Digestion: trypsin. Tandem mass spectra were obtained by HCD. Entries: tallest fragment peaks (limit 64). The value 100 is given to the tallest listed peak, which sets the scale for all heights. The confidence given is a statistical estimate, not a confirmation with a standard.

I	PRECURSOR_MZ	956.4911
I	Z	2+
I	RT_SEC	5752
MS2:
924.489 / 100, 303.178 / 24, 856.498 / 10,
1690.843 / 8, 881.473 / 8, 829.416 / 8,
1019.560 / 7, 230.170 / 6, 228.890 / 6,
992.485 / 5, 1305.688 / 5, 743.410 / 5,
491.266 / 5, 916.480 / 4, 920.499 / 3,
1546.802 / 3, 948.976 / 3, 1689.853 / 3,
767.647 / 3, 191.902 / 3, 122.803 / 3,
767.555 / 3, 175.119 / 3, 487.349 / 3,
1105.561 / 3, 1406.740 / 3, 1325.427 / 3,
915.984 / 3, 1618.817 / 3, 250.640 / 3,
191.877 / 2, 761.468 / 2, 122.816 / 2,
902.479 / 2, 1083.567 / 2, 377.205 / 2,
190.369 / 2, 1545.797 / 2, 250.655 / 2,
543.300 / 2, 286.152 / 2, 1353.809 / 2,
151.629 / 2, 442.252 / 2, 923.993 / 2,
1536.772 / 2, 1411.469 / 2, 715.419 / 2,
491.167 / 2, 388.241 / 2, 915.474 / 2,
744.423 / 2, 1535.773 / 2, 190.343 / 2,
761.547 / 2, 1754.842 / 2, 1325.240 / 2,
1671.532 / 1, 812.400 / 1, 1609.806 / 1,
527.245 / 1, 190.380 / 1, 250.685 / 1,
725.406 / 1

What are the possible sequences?
[TMT6plex]-M[Oxidation]ETSLLYPVTNDQR
ID confidence: confident

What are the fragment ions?
y1+: 175.119
intact tag: 230.170
y2-NH3+: 286.152
y2+: 303.178
b1+: 377.205
b2-CH4SO+: 442.252
PVTND internal: 527.245
b3-CH4SO+: 543.300
y7-NH3+: 812.400
y7+: 829.416
b6-CH4SO+: 856.498
b6-H2O+: 902.479
b6+: 920.499
parent-CH4SO++: 924.489
y8+: 992.485
b7-CH4SO+: 1019.560
b7+: 1083.567
y9+: 1105.561
y11+: 1305.688
y12+: 1406.740
y13+: 1535.773
y13+ iso1: 1536.772
b12-CH4SO+: 1545.797
b12-CH4SO+ iso1: 1546.802
b12+: 1609.806

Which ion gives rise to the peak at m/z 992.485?
It is y8+ at m/z 992.485: the last 8 residues (YPVTNDQR), charge 1+.